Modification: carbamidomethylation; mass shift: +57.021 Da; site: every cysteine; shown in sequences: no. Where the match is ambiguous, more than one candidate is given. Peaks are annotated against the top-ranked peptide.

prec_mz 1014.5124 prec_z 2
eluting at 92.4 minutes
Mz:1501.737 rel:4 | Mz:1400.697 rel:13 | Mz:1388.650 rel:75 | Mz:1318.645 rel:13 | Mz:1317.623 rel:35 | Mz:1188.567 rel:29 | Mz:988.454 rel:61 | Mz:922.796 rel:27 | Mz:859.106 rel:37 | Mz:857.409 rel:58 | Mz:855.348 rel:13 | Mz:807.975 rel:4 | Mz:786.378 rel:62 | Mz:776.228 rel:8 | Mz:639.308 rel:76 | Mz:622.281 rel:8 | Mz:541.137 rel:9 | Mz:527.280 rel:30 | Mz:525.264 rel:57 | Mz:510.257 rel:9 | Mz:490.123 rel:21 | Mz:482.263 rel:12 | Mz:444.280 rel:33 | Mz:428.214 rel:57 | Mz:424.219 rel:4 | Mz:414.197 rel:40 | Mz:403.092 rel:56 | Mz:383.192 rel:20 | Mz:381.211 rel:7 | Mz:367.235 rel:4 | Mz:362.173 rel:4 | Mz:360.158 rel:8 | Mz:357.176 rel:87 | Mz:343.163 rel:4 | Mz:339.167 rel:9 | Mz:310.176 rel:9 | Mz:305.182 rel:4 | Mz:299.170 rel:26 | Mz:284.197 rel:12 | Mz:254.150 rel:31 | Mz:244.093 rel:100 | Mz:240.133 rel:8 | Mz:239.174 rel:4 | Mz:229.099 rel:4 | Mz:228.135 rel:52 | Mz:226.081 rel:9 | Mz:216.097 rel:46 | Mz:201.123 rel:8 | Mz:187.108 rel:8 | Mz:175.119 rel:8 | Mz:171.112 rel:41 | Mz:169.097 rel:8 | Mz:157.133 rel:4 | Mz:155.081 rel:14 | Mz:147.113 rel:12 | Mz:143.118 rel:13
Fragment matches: y1 (147.113), y2 (310.176), y3 (424.219), y4 (525.264), y5 (639.308), y6 (786.378), y7 (857.409), y8 (988.454), y10 (1188.567), y11 (1317.623), y12 (1388.650), y13 (1501.737), b2 (171.112), b3 (284.197), b5 (527.280), y5-NH3 (622.281), b4-NH3 (381.211), b5-NH3 (510.257), a2 (143.118), int(SI) (201.123), int(NT) (216.097), int(NE-H2O) (226.081), int(IN) (228.135), int(NE) (244.093), int(AIN) (299.170), int(INE-H2O) (339.167), int(INE) (357.176), int(AINE) (428.214)
Call: VAINEIAESIMAFNTNYK 0.99
PTMs: none; Formula: C90H142N22O29S; Backbone bonds with an ion: 14 of 17; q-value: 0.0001; Neutral mass: 2027.010 Da

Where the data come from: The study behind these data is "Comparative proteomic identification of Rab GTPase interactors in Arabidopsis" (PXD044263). The sample analysed here came from Arabidopsis thaliana. Conditions of this sample: strain: Col-0; material: roots; treatment: naphthyl acetic acid; dose: 5 µM; time: 3 days after treatment (17 days growth); medium: 0.3x Murashige and Skoog, 1% sucrose, liquid; extract: anti-GFP co-immunoprecipitation of crosslinked microsomes. The sample was digested using trypsin. Acquisition instrument: Q Exactive.